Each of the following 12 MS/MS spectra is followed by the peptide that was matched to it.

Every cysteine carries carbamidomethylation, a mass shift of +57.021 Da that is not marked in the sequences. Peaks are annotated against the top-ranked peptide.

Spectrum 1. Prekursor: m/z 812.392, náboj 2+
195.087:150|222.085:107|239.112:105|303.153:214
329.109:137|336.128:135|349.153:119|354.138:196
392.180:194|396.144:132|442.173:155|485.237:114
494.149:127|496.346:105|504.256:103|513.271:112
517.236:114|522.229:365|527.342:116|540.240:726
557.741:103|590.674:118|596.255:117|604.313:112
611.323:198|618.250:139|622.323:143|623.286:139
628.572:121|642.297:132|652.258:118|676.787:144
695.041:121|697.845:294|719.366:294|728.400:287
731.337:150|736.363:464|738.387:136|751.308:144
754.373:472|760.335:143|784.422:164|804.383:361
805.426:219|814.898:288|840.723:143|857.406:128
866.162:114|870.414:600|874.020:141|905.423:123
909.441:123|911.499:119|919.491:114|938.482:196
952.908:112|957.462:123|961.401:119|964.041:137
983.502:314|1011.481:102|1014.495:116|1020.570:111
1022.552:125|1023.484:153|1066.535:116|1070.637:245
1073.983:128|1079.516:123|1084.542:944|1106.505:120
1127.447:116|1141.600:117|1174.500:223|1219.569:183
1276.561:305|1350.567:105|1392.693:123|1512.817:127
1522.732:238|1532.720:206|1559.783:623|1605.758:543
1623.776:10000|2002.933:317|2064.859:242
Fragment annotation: 870.414 = y7; 983.502 = y8; 1084.542 = y9; 1522.732 = y13; 239.112 = b2; 354.138 = b3; 540.240 = b5; 754.373 = b7; 1014.495 = b9; 1066.535 = y9-H2O; 336.128 = b3-H2O; 522.229 = b5-H2O; 623.286 = b6-H2O; 736.363 = b7-H2O; 1623.776 = p
Assignment: THDSVTILM(+15.99)FNSSR (0.99)

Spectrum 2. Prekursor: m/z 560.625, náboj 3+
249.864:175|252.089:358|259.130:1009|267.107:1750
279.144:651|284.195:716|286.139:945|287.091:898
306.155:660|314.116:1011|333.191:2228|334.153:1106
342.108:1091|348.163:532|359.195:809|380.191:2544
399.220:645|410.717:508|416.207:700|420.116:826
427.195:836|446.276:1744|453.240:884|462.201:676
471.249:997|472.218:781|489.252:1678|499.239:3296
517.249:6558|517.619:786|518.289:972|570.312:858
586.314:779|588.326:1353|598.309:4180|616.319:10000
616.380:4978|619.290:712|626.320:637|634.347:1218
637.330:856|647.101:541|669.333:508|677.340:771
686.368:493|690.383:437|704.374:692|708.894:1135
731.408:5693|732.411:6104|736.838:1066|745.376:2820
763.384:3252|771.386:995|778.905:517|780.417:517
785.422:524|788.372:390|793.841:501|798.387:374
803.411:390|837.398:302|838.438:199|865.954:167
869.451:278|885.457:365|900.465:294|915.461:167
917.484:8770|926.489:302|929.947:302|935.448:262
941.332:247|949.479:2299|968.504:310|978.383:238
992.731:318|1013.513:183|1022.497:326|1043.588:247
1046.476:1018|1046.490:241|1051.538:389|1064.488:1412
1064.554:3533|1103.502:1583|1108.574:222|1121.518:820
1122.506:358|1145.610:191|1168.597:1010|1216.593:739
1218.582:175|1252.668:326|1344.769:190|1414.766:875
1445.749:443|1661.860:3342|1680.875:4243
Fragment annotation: 333.191 = y2; 446.276 = y3; 616.380 = y5; 731.408 = y6; 917.484 = y7; 1064.554 = y8; 267.107 = b2; 380.191 = b3; 517.249 = b4; 259.130 = b4^2; 616.319 = b5; 763.384 = b6; 1064.488 = b8; 1121.518 = b9; 900.465 = y7-NH3; 1145.610 = y9-H2O; 499.239 = b4-H2O; 598.309 = b5-H2O; 745.376 = b6-H2O; 1046.490 = b8-H2O; 1103.502 = b9-H2O; 1216.593 = b10-H2O; 489.252 = a4; 588.326 = a5; 284.195 = int(GLL); 286.139 = int(DGL); 334.153 = int(FW); 399.220 = int(DGLL); 472.218 = int(WDGL)
Assignment: EHLHVFWDGLLWK (0.99)

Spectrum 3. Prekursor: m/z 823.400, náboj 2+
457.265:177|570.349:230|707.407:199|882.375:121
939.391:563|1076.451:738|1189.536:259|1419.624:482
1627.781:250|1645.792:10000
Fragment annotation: 882.375 = y9; 939.391 = y10; 1076.451 = y11; 1189.536 = y12; 1419.624 = y14; 457.265 = b4; 570.349 = b5; 707.407 = b6; 1645.792 = p
Assignment: LLTEIHGGACSTSSGR (0.90)

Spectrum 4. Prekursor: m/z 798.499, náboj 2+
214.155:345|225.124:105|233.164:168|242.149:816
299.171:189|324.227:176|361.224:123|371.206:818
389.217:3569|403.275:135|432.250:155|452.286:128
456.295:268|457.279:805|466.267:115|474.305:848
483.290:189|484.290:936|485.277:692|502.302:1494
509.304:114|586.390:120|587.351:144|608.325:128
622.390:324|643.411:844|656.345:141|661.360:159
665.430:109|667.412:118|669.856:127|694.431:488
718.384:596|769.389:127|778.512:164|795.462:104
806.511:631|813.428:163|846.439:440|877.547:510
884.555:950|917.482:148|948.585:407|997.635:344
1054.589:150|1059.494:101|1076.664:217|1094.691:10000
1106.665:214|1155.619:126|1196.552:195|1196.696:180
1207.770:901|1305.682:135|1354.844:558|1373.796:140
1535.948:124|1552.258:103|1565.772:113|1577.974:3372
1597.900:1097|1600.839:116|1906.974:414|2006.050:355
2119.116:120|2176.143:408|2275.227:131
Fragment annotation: 586.390 = y6; 643.411 = y7; 884.555 = y9; 997.635 = y10; 1094.691 = y11; 1207.770 = y12; 1354.844 = y13; 242.149 = b2; 389.217 = b3; 502.302 = b4; 225.124 = b2-NH3; 371.206 = b3-H2O; 484.290 = b4-H2O; 485.277 = b4-NH3; 694.431 = b6-H2O; 1106.665 = b10-NH3; 214.155 = a2; 361.224 = a3; 474.305 = a4; 299.171 = int(LQG); 324.227 = int(IPI); 452.286 = int(PILQ); 509.304 = int(PILQG); 622.390 = int(PILQGL)
Assignment: QIFIPILQGLALAAK (0.99)

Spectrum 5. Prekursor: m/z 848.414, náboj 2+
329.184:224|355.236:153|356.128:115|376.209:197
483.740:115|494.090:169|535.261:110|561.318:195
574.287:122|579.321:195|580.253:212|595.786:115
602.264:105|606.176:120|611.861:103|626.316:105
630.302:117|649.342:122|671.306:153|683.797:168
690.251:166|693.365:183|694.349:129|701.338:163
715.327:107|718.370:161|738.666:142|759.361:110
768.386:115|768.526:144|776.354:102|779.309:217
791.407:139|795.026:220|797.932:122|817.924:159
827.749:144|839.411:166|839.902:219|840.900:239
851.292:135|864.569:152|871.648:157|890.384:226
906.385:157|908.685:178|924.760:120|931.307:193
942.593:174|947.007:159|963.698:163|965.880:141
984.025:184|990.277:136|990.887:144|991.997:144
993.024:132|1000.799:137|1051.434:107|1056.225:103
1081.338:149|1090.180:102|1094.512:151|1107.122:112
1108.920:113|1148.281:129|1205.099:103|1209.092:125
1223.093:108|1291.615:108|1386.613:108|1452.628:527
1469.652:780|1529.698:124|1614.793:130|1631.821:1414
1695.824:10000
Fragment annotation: 580.253 = y5; 890.384 = y7; 671.306 = y11^2; 1469.652 = y12; 355.236 = b3; 579.321 = b5; 693.365 = b6; 1452.628 = y12-NH3; 561.318 = b5-H2O; 839.411 = p-H2O^2; 839.902 = p-NH3^2; 1695.824 = p
Assignment: LLQSHNLYFGSNM(+15.99)R (0.90)

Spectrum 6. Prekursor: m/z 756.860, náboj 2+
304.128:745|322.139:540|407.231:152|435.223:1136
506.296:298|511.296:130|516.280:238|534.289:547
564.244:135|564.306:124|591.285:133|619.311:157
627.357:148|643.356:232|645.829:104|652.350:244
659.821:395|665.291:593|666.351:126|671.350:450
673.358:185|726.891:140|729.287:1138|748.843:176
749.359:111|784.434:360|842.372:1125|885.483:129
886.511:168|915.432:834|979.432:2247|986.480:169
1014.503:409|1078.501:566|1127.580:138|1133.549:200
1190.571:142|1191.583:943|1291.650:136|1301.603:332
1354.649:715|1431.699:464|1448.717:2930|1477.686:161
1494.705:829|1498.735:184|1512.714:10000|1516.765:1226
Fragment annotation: 729.287 = y6; 842.372 = y7; 979.432 = y8; 1078.501 = y9; 1191.583 = y10; 1354.649 = y11; 322.139 = b3; 435.223 = b4; 534.289 = b5; 671.350 = b6; 784.434 = b7; 885.483 = b8; 564.244 = y5-CH4SO; 665.291 = y6-CH4SO; 915.432 = y8-CH4SO; 1014.503 = y9-CH4SO; 1127.580 = y10-CH4SO; 304.128 = b3-H2O; 516.280 = b5-H2O; 407.231 = a4; 506.296 = a5; 643.356 = a6; 1512.714 = p
Assignment: GTYLVHLTCM(+15.99)SSK (0.99)

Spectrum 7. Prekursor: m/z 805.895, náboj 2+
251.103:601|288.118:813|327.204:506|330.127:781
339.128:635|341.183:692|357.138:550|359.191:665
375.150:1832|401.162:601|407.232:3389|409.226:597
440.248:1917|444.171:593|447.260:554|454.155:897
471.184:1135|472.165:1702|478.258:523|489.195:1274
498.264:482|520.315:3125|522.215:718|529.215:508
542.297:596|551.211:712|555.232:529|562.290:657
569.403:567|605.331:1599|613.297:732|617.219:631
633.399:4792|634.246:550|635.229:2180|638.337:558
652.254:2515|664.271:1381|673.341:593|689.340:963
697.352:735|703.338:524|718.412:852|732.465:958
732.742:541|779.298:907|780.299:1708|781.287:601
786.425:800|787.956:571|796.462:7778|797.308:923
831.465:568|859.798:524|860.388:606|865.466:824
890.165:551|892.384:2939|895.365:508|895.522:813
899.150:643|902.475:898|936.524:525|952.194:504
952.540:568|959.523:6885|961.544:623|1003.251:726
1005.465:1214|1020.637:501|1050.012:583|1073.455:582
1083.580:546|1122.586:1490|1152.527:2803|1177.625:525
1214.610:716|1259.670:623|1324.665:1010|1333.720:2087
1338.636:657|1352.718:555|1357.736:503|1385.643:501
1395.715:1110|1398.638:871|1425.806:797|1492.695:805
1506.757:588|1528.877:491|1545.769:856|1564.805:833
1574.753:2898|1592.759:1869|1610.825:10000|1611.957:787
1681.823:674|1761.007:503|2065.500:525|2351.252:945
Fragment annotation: 407.232 = y3; 520.315 = y4; 633.399 = y5; 796.462 = y6; 959.523 = y7; 1122.586 = y8; 288.118 = b3; 375.150 = b4; 489.195 = b5; 652.254 = b6; 569.403 = y5-CH4SO; 732.465 = y6-CH4SO; 895.522 = y7-CH4SO; 1259.670 = y10-CH4SO; 689.340 = y11-NH3^2; 1492.695 = y12-NH3; 357.138 = b4-H2O; 471.184 = b5-H2O; 472.165 = b5-NH3; 634.246 = b6-H2O; 635.229 = b6-NH3; 797.308 = b7-H2O; 1073.455 = b9-H2O
Assignment: TDASNYYYLIM(+15.99)LK (0.99)

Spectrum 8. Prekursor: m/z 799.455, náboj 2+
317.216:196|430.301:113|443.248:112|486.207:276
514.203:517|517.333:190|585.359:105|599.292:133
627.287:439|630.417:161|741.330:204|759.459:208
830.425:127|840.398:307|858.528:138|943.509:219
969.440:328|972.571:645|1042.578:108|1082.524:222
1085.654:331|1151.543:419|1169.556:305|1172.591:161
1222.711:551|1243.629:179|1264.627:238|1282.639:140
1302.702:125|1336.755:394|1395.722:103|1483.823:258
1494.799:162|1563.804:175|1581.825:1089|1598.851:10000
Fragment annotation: 830.425 = y6; 943.509 = y7; 1042.578 = y8; 443.248 = b4
Assignment: TVLELVINYQHLR (0.90)

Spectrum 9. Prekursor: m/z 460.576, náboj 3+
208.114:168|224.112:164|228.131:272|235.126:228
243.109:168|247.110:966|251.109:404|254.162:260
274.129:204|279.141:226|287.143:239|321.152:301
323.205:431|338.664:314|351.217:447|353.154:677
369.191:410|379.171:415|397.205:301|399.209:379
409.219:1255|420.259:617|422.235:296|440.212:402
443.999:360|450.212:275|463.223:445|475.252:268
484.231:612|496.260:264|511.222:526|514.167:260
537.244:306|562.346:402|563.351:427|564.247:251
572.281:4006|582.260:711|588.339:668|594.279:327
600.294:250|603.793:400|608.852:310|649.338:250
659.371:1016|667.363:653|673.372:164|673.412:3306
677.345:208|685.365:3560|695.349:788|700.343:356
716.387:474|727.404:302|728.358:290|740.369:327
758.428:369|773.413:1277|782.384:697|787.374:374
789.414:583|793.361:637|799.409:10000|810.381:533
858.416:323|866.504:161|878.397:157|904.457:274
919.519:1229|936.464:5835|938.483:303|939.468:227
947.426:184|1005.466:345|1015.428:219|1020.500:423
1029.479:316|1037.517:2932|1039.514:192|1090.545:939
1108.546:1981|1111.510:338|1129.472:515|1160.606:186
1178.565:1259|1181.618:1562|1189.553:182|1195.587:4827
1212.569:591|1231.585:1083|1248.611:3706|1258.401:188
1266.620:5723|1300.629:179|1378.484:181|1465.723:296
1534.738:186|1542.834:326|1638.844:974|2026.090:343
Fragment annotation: 409.219 = y3; 572.281 = y4; 685.365 = y5; 799.409 = y6; 936.464 = y7; 1037.517 = y8; 1108.546 = y9; 1195.587 = y10; 1266.620 = y11; 695.349 = b7; 321.152 = y2-NH3; 782.384 = y6-NH3; 1020.500 = y8-NH3; 1090.545 = y9-H2O; 1178.565 = y10-NH3; 1248.611 = y11-H2O; 353.154 = int(THN)
Assignment: IASATHNIYAYR (0.99)

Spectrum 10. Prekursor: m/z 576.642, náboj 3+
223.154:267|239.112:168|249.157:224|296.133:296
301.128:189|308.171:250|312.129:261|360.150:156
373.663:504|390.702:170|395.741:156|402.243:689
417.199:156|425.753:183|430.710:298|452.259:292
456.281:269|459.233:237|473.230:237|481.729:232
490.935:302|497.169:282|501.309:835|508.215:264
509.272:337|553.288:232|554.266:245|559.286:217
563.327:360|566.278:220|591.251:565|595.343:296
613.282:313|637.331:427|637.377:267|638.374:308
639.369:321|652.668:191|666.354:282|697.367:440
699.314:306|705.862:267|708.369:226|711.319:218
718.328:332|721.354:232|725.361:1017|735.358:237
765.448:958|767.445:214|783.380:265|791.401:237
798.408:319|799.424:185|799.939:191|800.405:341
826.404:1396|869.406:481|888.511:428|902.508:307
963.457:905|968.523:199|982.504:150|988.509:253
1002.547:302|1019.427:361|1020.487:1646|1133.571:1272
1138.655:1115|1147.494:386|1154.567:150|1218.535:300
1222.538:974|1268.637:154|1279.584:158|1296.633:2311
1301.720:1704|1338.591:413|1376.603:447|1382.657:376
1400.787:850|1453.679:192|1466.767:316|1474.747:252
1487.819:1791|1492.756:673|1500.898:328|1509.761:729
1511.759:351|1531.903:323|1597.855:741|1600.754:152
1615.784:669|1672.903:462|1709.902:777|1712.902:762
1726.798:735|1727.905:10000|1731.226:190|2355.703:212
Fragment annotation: 595.343 = y5; 765.448 = y7; 902.508 = y8; 725.361 = b5; 826.404 = b6; 963.457 = b7; 1020.487 = b8; 1133.571 = b9; 1296.633 = b10; 791.401 = b13^2; 473.230 = b7-H2O^2; 1492.756 = b12-H2O; 697.367 = a5; 798.408 = a6; 1268.637 = a10; 1727.905 = p; 296.133 = int(THG); 308.171 = int(HGL)
Assignment: REYYLTHGLYLTAK (0.99)

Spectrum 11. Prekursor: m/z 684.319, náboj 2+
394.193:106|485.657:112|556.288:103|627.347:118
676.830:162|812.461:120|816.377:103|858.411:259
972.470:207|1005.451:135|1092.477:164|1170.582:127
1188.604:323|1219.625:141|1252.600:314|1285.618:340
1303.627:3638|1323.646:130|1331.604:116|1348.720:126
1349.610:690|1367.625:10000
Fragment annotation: 1252.600 = y10; 627.347 = b5; 394.193 = b6^2; 858.411 = b7; 1005.451 = b8; 1092.477 = b9; 1188.604 = y10-CH4SO; 1367.625 = p
Assignment: DRIELCAM(+15.99)SEK (0.90)

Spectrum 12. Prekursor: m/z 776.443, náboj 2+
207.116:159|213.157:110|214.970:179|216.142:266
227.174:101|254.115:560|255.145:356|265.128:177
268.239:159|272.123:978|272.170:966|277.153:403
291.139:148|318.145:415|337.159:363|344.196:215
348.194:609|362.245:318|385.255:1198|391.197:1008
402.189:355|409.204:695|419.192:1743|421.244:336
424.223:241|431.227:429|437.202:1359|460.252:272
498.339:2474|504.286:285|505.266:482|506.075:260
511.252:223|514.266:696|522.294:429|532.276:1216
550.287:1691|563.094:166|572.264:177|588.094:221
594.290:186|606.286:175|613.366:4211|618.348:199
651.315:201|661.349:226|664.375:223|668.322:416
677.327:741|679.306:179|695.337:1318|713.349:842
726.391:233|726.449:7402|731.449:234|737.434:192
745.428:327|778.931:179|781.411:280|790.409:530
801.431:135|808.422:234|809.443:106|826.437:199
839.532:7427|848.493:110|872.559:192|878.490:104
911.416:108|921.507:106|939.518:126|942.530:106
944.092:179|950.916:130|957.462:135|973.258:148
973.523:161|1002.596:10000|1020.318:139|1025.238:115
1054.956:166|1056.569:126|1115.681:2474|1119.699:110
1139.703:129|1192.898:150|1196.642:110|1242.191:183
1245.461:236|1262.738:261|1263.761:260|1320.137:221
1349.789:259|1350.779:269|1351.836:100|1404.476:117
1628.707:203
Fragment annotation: 272.170 = y2; 385.255 = y3; 498.339 = y4; 613.366 = y5; 726.449 = y6; 839.532 = y7; 1002.596 = y8; 1115.681 = y9; 1262.738 = y10; 1349.789 = y11; 437.202 = b4; 550.287 = b5; 713.349 = b6; 826.437 = b7; 939.518 = b8; 255.145 = y2-NH3; 272.123 = b3-H2O; 419.192 = b4-H2O; 532.276 = b5-H2O; 695.337 = b6-H2O; 808.422 = b7-H2O; 921.507 = b8-H2O; 522.294 = a5; 227.174 = int(IL); 277.153 = int(LY); 348.194 = int(SFL); 424.223 = int(FLY); 505.266 = int(YILD); 511.252 = int(SFLY)
Assignment: TTSFLYILDILPR (0.99)

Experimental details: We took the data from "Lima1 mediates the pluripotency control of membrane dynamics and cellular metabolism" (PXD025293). Derived from Mus musculus. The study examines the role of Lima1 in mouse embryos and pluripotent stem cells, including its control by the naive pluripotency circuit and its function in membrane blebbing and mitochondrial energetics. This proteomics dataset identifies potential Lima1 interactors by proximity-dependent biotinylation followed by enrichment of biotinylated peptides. Digest: trypsin. MS/MS acquired on timsTOF Pro. These are deconvoluted peaks, so an ion of higher charge, the precursor included, can appear at its 1+ m/z.